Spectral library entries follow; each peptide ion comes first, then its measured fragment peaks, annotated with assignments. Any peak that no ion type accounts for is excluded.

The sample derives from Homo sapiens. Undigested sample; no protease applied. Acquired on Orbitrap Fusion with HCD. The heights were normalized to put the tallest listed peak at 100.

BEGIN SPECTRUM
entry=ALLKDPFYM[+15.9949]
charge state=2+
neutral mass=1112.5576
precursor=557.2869
84.081,38% imm. K-NH3
86.096,100% imm. L/I
102.055,5% y1-CH4SO
104.053,8% imm. M
120.081,44% imm. F
136.076,50% imm. Y
157.134,65% a2
166.053,90% y1
185.129,50% b2
217.134,9% internal PF-CO
242.187,7% internal LK
245.129,11% internal PF
265.118,14% y2-CH4SO
298.213,8% b3
329.117,42% y2
357.213,5% internal LKD
360.155,9% internal DPF
408.193,5% internal PFY
488.250,5% internal KDPF
541.334,11% b5
573.238,9% y4
688.263,6% y5
785.454,17% b7
816.360,10% y6
929.439,10% y7
948.518,15% b8
END SPECTRUM
Chance of being right: 99%

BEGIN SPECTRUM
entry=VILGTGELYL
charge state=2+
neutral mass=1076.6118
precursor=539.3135
86.097,71% imm. L/I
132.103,50% y1
136.077,100% imm. Y
159.078,3% internal GT
185.167,25% a2
187.073,4% internal GE
199.182,3% internal IL-CO
213.162,19% b2
227.178,3% internal IL
243.136,3% internal EL
277.158,3% y2-H2O
288.122,3% internal TGE
295.169,31% y2
300.159,5% internal GEL
326.248,4% b3
345.144,3% internal GTGE
408.254,2% y3
484.318,3% b5
530.314,7% precursor-H2O^2+
530.805,5% precursor-NH3^2+
594.320,3% y5
642.389,3% a7
652.374,10% b7-H2O
670.385,17% b7
734.380,4% y7-H2O
752.391,5% y7
755.474,4% a8
765.459,13% b8-H2O
783.470,42% b8
865.476,11% y8
918.542,3% a9
928.524,11% b9-H2O
946.535,37% b9
END SPECTRUM
Chance of being right: 99%

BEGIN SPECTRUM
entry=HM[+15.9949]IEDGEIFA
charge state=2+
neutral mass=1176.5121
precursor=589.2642
86.096,21% imm. L/I
102.055,3% imm. E
110.071,9% imm. H
120.081,100% imm. F
187.071,2% internal GE
221.103,8% b2-CH4SO
233.132,1% internal M[+15.9949]I-CO
233.165,3% internal IF-CO
237.124,51% y2
261.127,1% internal M[+15.9949]I
261.160,2% internal IF
285.102,7% b2
302.098,1% internal EDG
334.188,3% b3-CH4SO
350.207,2% y3
390.168,1% internal M[+15.9949]IE
398.186,3% b3
463.231,2% b4-CH4SO
471.206,3% b8^2+
527.230,3% b4
544.742,1% b9^2+
578.259,2% b5-CH4SO
635.279,2% b6-CH4SO
642.257,3% b5
699.277,1% b6
764.320,6% b7-CH4SO
800.327,1% a7
828.320,17% b7
877.403,3% b8-CH4SO
913.412,1% a8
941.404,24% b8
END SPECTRUM
Chance of being right: 99%

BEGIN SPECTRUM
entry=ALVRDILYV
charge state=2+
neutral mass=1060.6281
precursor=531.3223
86.097,70% imm. L/I
118.087,27% y1
136.076,85% imm. Y
157.134,8% a2
185.129,7% b2
201.125,4% internal DI-CO
229.120,6% internal DI
281.151,35% y2
440.302,4% b4
472.785,23% b8^2+
555.329,25% b5
640.419,12% a6
668.414,22% b6
753.503,25% a7
781.498,100% b7
877.519,7% y7
916.568,12% a8
944.563,43% b8
END SPECTRUM
Chance of being right: 99%

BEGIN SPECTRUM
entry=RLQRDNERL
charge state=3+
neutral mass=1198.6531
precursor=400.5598
86.096,71% imm. L/I
101.071,20% imm. Q
102.055,19% imm. E
112.087,91% imm. R-NH3
242.198,50% a2
253.166,38% b2-NH3
270.192,96% b2
271.177,20% y2-NH3
277.680,17% b4^2+
288.203,35% y2
326.680,22% b5-NH3^2+
335.193,93% b5^2+
370.256,23% a3
392.215,31% b6^2+
394.883,67% precursor-NH3^3+
398.251,86% b3
417.246,21% y3
448.224,18% b7-NH3^2+
456.737,51% b7^2+
465.743,100% y7^2+
514.268,93% y4-NH3
522.284,48% y8^2+
526.274,18% b8-NH3^2+
531.289,52% y4
537.328,17% b4-NH3
629.295,17% y5-NH3
646.317,38% y5
652.353,33% b5-NH3
END SPECTRUM
Chance of being right: 99%

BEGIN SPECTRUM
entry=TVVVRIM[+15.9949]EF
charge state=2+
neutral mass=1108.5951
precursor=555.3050
84.044,14% imm. E-H2O
86.096,39% imm. L/I
102.055,5% imm. E
112.087,3% imm. R-NH3
120.081,20% imm. F
166.086,5% y1
171.149,5% internal VV-CO
173.128,100% a2
183.113,4% b2-H2O
199.144,4% internal VV
201.123,56% b2
277.118,7% y2-H2O
295.129,4% y2
300.192,10% b3
355.245,4% internal VVR
455.246,6% y7^2+
472.766,4% b8^2+
523.308,4% precursor-CH4SO^2+
546.790,4% precursor-NH3^2+
647.353,5% y5-CH4SO
711.350,12% y5
746.420,13% y6-CH4SO
793.391,4% y6-NH3
810.418,25% y6
815.481,8% b7
845.488,46% y7-CH4SO
892.464,9% y7-NH3
909.486,95% y7
END SPECTRUM
Chance of being right: 99%